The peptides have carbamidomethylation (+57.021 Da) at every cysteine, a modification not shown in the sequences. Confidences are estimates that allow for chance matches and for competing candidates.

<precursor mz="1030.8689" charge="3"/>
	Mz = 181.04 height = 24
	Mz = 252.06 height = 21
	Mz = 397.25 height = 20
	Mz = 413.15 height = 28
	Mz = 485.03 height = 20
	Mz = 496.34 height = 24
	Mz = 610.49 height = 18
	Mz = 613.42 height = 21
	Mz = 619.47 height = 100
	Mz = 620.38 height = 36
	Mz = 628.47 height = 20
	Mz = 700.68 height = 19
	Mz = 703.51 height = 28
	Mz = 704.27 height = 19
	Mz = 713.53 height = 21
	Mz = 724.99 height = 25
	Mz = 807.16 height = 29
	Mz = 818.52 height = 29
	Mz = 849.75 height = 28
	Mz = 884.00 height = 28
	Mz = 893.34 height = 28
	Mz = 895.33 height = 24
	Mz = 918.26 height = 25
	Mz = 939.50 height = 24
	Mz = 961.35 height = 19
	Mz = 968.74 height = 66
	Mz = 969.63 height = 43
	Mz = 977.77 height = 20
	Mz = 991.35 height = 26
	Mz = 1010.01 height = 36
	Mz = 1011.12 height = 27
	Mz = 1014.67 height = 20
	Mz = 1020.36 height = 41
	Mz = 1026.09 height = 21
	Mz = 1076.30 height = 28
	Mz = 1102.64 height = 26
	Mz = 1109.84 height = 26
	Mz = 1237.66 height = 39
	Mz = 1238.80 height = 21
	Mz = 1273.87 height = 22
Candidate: LVIAVANNFSPFPEDAPAPTAPTAATGPTPR [0.60]; or something unlisted [0.40]
Matched peaks: y13²⁺ (619.47); y10 (968.74); y10 13C (969.63); y13 (1237.66); y15²⁺ (703.51); b5 (496.34); b12 or b26-H2O²⁺ (1273.87); y13 13C (1238.80); b4 (397.25); y6 (628.47); y10²⁺ (485.03)

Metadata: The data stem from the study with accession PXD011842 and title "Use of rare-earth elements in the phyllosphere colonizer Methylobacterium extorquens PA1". The analysed material came from Methylorubrum extorquens PA1. Protease used: trypsin. Mass spectrometer Orbitrap Fusion, fragmentation HCD. Fragment m/z values are accurate only to about 0.5.